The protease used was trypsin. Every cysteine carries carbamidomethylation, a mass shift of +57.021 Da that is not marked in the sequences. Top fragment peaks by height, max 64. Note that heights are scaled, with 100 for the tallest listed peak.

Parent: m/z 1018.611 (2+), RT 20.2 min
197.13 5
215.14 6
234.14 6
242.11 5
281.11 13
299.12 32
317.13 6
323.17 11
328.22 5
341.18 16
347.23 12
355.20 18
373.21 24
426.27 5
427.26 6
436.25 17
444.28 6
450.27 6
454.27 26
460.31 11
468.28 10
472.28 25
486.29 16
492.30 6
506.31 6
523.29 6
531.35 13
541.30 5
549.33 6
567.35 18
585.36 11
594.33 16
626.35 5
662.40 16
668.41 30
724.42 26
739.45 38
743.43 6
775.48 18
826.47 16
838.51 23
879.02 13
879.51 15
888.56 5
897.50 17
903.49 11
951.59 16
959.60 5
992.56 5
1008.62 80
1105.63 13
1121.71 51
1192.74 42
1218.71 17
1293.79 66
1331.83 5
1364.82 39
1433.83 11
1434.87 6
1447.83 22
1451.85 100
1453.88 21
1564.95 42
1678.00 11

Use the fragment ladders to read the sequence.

Converting the precursor at m/z 1018.611 (2+) to neutral mass gives 2035.207 Da.

In the y series, reading runs from the C-terminus and begins at water plus a proton (19.018):
y2 234.14: +215.12 = a gap, perhaps K + S
y3 347.23: +113.09 = L/I
y4 460.31: +113.08 = L/I
y5 531.35: +71.04 = A
y6 668.41: +137.06 = H
y7 739.45: +71.04 = A
y8 838.51: +99.06 = V
y9 951.59: +113.08 = L/I
y10 1008.62: +57.03 = G
y11 1121.71: +113.09 = L/I
y12 1192.74: +71.03 = A
y13 1293.79: +101.05 = T
y14 1364.82: +71.03 = A
y15 1451.85: +87.03 = S
y16 1564.95: +113.10 = L/I
From the final y ion to the whole peptide (MH+): 471.26 = unidentified residues

Starting from a proton (1.007), the b series reads from the N-terminus:
b(n) 472.28: +471.27 = unidentified residues
b(n) 585.36: +113.08 = L/I
b(n) 743.43: +158.07 = a gap, perhaps A + S, or G + T

Result: [gap 471.27]LSATALGLVAHALL[gap 215.12], incomplete where a mass is shown. Any L could be I.

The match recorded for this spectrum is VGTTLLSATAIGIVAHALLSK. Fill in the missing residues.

VGTTL accounts for the 471.27 gap (calc. 471.269).
SK accounts for the 215.12 gap (calc. 215.127).
Total: 2035.204 Da calculated, 2035.207 Da from the precursor.

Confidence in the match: firm
Matched peaks: 1451.85 (y15); 1008.62 (y10); 1293.79 (y13); 1121.71 (y11); 1564.95 (y16); 1192.74 (y12); 1364.82 (y14); 739.45 (y7); 668.41 (y6); 454.27 (b5-H2O); 472.28 (b5); 373.21 (int(GTTL)); 838.51 (y8); 567.35 (b6-H2O); 897.50 (b10-H2O); 951.59 (y9); 826.47 (b9-H2O); 341.18 (b4-H2O); 531.35 (y5); 347.23 (y3); 585.36 (b6); 460.31 (y4); 234.14 (y2); 444.28 (a5); 215.14 (int(TL)); 743.43 (b8); 197.13 (int(TL-H2O)); 328.22 (int(TLL))